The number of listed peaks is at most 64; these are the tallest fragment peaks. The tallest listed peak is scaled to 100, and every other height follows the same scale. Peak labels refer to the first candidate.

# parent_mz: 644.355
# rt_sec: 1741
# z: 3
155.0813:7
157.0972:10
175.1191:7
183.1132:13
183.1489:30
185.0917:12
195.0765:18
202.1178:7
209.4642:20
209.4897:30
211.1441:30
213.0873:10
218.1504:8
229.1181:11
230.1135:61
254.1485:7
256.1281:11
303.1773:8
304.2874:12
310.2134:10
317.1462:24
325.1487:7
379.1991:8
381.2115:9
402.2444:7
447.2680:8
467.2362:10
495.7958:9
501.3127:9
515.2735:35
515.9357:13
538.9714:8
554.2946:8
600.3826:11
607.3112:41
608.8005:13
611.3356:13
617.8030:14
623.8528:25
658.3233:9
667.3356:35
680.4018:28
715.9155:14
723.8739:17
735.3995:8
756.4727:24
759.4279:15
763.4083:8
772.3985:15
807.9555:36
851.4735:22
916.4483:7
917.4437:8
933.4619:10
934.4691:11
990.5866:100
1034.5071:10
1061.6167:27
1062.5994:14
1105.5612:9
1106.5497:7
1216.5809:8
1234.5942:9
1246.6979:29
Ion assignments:
157.0972 internal GV
175.1191 y1
185.0917 internal SP
202.1178 a2
213.0873 b2-NH3
230.1135 b2
256.1281 internal PSA
303.1773 y3
317.1462 b3
402.2444 y4
447.2680 y9(2+)
495.7958 y10(2+)
501.3127 y5
538.9714 y17(3+)
554.2946 internal PSALGQ
600.3826 y6
623.8528 y13(2+)
667.3356 b7-H2O
680.4018 y14(2+)
715.9155 y15(2+)
756.4727 y8
759.4279 y16(2+)
807.9555 y17(2+)
851.4735 y18(2+)
990.5866 y10
1061.6167 y11
1246.6979 y13
Hits:
- TQSPSALGQAPHGVVVVGAR - confident
Mods: none
Elemental formula: C83H139N27O26
Matched intensity: 53%
Bond coverage: 15 of 19
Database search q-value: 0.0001
Organism: Toxoplasma gondii
Precursor neutral mass: 1930.043 Da

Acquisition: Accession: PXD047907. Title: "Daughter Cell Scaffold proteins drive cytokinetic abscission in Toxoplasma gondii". The analysed material came from Toxoplasma gondii GT1. Recorded for this sample: material: tachyzoites. The peptides result from digestion with trypsin. Acquisition instrument: Q Exactive.